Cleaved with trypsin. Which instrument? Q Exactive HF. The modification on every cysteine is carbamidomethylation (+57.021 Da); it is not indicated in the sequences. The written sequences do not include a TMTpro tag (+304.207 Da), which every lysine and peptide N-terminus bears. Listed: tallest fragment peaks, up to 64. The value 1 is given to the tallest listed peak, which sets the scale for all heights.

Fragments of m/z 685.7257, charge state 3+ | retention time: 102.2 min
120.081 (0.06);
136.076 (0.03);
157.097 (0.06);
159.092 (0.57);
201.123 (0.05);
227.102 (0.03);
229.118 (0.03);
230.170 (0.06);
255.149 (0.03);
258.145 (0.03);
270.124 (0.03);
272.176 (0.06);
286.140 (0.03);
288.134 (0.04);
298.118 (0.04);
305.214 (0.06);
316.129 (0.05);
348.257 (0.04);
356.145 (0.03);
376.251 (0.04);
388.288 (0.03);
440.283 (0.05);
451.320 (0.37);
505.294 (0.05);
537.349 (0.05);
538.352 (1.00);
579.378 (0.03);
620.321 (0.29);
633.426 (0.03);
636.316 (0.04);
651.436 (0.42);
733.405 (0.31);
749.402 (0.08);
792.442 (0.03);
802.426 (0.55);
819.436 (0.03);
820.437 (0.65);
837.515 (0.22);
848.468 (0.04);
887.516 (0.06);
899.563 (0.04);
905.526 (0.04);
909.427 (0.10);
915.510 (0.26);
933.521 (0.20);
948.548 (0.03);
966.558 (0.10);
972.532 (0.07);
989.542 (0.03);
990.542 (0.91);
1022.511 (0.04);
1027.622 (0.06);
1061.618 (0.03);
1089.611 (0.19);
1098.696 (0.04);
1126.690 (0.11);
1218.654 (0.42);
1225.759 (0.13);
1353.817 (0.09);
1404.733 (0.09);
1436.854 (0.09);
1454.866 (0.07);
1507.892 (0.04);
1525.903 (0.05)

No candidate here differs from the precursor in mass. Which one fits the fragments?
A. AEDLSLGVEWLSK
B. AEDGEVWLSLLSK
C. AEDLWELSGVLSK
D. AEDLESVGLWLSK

A fits best. Ion matches (b and y): 15 for A, 7 for B, 8 for C and 10 for D.

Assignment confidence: 99%
Ion assignments: 451.320 [y1], 538.352 [y2], 651.436 [y3], 837.515 [y4], 966.558 [y5], 376.251 [b1], 505.294 [b2], 620.321 [b3], 733.405 [b4], 820.437 [b5], 933.521 [b6], 990.542 [b7], 1089.611 [b8], 1218.654 [b9], 1404.733 [b10], 633.426 [y3-H2O], 948.548 [y5-H2O], 802.426 [b5-H2O], 915.510 [b6-H2O], 972.532 [b7-H2O], 348.257 [a1], 792.442 [a5], 905.526 [a6], 1061.618 [a8], 157.097 [internal-GV], 201.123 [internal-LS], 229.118 [internal-DL], 258.145 [internal-SLG], 286.140 [internal-GVE], 288.134 [internal-EW-CO], 298.118 [internal-EW-H2O], 316.129 [internal-EW], 159.092 [W immonium], 305.214 [whole tag]